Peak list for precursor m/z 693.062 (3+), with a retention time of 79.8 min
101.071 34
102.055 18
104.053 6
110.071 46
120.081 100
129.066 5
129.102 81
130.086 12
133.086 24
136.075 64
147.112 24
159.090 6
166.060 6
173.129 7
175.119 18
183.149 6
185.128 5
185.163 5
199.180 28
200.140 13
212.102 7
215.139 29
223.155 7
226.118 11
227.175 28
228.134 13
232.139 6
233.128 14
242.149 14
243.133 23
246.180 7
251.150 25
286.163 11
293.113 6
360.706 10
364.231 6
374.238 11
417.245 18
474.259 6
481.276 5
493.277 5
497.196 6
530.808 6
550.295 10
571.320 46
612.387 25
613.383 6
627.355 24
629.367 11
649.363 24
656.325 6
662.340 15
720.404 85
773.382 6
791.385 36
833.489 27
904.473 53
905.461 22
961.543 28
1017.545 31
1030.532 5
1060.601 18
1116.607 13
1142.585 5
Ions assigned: 101.071 [Imm-Q], 102.055 [Imm-E], 110.071 [Imm-H], 129.066 [int. GA], 129.102 [y1-H2O], 130.086 [y1-NH3], 147.112 [y1], 185.128 [int. AL], 199.180 [int. II-CO], 200.140 [int. QV-CO], 215.139 [int. IE-CO], 223.155 [a2], 227.175 [int. II], 228.134 [int. QV], 242.149 [int. IQ], 243.133 [int. IE], 246.180 [y2], 251.150 [b2], 360.706 [b7++], 374.238 [y4], 417.245 [b8++], 481.276 [b9++], 530.808 [b10++], 550.295 [b5], 649.363 [b6], 662.340 [y7], 720.404 [b7], 773.382 [y8-H2O], 791.385 [y8], 833.489 [b8], 904.473 [y9], 961.543 [b9], 1017.545 [y10], 1060.601 [b10], 1116.607 [y11]
Proposed peptide: LHALDVAIQVIIENSSGAVK, probability 0.99
Modifications: none; Bond coverage: 13 of 19

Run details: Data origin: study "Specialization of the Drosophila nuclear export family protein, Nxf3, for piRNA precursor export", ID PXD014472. The biological material was derived from Drosophila melanogaster. The enzyme used for digestion was trypsin. Instrument used: Q Exactive HF. Fragmentation used: HCD.